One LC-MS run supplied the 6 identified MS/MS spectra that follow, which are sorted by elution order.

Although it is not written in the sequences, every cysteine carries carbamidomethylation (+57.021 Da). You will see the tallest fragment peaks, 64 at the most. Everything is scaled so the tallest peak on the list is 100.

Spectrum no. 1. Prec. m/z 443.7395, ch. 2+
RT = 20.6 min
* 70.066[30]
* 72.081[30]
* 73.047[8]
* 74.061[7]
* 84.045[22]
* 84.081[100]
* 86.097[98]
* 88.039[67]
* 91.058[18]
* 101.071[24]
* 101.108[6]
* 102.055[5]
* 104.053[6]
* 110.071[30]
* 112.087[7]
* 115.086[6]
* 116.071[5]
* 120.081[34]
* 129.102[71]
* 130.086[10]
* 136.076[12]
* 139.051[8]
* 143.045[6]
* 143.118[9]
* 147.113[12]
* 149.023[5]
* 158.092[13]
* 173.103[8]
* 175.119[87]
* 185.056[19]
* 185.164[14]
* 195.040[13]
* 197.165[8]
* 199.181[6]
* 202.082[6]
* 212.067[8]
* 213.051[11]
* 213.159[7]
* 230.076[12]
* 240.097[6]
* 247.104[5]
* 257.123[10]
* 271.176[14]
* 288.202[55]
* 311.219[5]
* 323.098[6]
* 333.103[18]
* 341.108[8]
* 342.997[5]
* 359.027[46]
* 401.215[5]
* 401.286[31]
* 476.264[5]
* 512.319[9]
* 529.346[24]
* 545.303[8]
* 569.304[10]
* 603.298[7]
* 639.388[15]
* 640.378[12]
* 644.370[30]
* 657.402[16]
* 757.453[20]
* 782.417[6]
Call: DNQQIIR (99%)
Fragment annotation: 84.05 = Imm-Q-NH3, 86.10 = Imm-L/I, 88.04 = a1+, 101.07 = Imm-Q, 112.09 = Imm-R-NH3, 158.09 = y1-NH3+, 175.12 = y1+, 202.08 = a2+, 212.07 = b2-H2O+, 213.05 = b2-NH3+, 230.08 = b2+, 271.18 = y2-NH3+, 288.20 = y2+, 341.11 = b3-NH3+, 401.29 = y3+, 512.32 = y4-NH3+, 529.35 = y4+, 640.38 = y5-NH3+, 657.40 = y5+

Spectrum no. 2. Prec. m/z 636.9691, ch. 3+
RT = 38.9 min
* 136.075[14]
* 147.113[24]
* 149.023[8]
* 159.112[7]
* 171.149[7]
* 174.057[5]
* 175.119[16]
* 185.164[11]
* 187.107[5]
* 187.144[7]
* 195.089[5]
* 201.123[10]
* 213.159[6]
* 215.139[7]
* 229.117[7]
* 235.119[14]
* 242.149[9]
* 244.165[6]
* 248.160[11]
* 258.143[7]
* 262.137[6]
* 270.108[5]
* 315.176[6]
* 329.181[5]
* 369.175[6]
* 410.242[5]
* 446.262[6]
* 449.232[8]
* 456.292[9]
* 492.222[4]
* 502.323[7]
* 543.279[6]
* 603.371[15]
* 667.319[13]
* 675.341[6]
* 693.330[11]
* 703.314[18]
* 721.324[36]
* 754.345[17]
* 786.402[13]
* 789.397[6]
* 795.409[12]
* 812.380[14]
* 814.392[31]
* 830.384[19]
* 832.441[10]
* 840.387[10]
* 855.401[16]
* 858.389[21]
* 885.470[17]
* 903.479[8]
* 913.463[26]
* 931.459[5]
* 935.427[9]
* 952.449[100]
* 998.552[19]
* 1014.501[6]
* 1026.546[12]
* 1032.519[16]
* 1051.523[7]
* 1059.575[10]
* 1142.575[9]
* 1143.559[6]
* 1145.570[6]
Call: HPGDSIGGHVPTSGGQSYR (90%)
Fragment annotation: 136.08 = Imm-Y, 175.12 = y1+, 235.12 = b2+, 258.14 = internal SIG, 270.11 = internal PGD, 667.32 = y6+, 693.33 = a8+, 703.31 = b8-H2O+, 721.32 = b8+, 754.35 = y7+, 840.39 = b9-H2O+, 855.40 = y8+, 858.39 = b9+, 935.43 = y9-NH3+, 952.45 = y9+, 1051.52 = y10+
Another precursor seems to contribute: IQEAGTEVVEAK [z=2] - 147.11 = y1+, 242.15 = b2+, 446.26 = y4+, 832.44 = y8+, 903.48 = y9+, 1032.52 = y10+

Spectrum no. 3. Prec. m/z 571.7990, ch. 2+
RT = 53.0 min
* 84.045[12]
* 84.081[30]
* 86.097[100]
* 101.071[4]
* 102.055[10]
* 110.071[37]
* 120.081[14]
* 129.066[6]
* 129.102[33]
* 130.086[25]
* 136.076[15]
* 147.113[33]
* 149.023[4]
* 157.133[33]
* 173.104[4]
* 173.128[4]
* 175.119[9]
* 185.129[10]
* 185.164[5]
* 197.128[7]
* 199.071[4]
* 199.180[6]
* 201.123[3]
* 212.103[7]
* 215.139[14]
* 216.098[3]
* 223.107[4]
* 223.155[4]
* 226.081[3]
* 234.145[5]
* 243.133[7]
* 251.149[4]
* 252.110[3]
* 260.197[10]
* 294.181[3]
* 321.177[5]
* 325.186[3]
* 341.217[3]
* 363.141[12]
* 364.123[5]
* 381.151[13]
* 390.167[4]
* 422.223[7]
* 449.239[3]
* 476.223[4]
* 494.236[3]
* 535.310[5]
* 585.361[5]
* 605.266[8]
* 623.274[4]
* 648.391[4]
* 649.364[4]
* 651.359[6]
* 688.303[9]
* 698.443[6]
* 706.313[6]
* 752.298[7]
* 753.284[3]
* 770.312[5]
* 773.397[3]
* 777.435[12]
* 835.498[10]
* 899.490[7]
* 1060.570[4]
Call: ENHIEM[+15.9949]LLK (99%)
Fragment annotation: 84.05 = Imm-E-H2O, 84.08 = Imm-K-NH3, 86.10 = Imm-L/I, 102.06 = a1+, 110.07 = Imm-H, 129.10 = y1-H2O+, 130.09 = y1-NH3+, 147.11 = y1+, 215.14 = internal IE-CO, 216.10 = a2+, 223.16 = internal HI-CO, 226.08 = b2-H2O+, 243.13 = internal IE, 251.15 = internal HI, 252.11 = internal NH, 260.20 = y2+, 325.19 = y5++, 363.14 = b3-H2O+, 364.12 = b3-NH3+, 381.15 = b3+, 390.17 = internal IEM[+15.9949], 476.22 = b4-H2O+, 494.24 = b4+, 585.36 = y5-CH4SO+, 605.27 = b5-H2O+, 623.27 = b5+, 649.36 = y5+, 698.44 = y6-CH4SO+, 706.31 = b6-CH4SO+, 752.30 = b6-H2O+, 753.28 = b6-NH3+, 770.31 = b6+, 835.50 = y7-CH4SO+

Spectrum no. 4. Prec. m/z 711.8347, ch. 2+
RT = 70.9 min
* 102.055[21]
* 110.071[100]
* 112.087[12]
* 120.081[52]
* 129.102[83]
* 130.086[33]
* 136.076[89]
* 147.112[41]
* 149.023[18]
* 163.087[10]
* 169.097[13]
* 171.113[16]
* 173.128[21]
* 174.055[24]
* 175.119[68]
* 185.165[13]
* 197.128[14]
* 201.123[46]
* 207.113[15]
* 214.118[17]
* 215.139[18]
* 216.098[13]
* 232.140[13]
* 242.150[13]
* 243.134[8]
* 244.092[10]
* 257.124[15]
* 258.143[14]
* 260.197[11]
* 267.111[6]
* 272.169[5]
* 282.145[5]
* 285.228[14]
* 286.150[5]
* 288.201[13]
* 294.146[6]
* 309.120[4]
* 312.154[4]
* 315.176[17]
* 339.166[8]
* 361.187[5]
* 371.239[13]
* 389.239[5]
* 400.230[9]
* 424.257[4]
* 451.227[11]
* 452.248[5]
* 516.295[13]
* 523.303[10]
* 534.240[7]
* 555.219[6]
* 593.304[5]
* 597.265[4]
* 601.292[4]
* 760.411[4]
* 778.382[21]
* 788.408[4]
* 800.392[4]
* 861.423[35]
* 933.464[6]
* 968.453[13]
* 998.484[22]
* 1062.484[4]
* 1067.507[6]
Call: VNFHM[+15.9949]FDVGGQR (90%)
Fragment annotation: 110.07 = Imm-H, 112.09 = Imm-R-NH3, 120.08 = Imm-F, 175.12 = y1+, 214.12 = b2+, 286.15 = y2-NH3+, 361.19 = b3+, 516.30 = y5+, 778.38 = y7+, 861.42 = y8-CH4SO+, 998.48 = y9-CH4SO+, 1062.48 = y9+

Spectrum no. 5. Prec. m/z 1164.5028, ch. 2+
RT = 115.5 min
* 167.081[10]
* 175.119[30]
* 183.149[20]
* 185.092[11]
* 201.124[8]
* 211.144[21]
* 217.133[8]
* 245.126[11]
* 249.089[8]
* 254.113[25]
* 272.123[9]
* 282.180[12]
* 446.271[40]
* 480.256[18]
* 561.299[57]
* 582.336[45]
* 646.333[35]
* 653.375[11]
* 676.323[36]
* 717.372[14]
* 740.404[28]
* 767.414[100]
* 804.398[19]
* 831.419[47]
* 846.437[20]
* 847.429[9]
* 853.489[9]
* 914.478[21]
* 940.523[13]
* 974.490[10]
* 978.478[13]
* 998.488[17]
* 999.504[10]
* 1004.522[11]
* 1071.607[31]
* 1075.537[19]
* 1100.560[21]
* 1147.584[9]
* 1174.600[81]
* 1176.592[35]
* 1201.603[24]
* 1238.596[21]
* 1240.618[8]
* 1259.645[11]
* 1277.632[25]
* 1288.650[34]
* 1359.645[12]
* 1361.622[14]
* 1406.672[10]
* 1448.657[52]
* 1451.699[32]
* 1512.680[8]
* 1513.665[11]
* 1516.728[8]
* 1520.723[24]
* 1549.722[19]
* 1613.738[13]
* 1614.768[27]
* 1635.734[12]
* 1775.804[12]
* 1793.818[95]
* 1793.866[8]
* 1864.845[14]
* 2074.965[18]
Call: TM[+15.9949]SEGQYYNPYFPGGGIGM[+15.9949]AR (90%)
Fragment annotation: 175.12 = y1+, 185.09 = b2-CH4SO+, 249.09 = b2+, 272.12 = b3-CH4SO+, 767.41 = y9-CH4SO+, 831.42 = y9+, 914.48 = y10-CH4SO+, 978.48 = y10+, 1174.60 = y12-CH4SO+, 1238.60 = y12+, 1451.70 = y14-CH4SO+, 1614.77 = y15-CH4SO+

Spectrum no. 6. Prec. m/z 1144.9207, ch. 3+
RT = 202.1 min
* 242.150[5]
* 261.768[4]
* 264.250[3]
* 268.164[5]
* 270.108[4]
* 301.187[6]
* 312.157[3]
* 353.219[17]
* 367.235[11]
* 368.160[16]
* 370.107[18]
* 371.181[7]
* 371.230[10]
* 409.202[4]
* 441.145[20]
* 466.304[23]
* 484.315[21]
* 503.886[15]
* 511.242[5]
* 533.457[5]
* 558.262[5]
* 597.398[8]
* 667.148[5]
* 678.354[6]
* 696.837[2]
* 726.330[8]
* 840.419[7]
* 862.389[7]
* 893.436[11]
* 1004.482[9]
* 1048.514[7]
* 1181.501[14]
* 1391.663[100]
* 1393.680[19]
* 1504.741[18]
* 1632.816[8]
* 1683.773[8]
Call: AVVTLIGENGILAATDAYGVLPLCQSQFTEGPK (90%)
Fragment annotation: 301.19 = y3+, 353.22 = b4-H2O+, 367.24 = internal GVLP, 371.23 = b4+, 466.30 = b5-H2O+, 484.32 = b5+, 597.40 = b6+, 678.35 = y6+, 893.44 = y8+, 1391.66 = y12+, 1504.74 = y13+

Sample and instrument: Origin (species): Schistosoma mansoni. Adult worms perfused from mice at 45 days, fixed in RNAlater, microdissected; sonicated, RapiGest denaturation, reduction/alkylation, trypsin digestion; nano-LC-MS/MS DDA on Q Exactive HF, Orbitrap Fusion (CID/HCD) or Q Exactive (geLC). Sample conditions: material: male head; time: adult, 45 days after mouse infection; sex: male. The protease here was trypsin.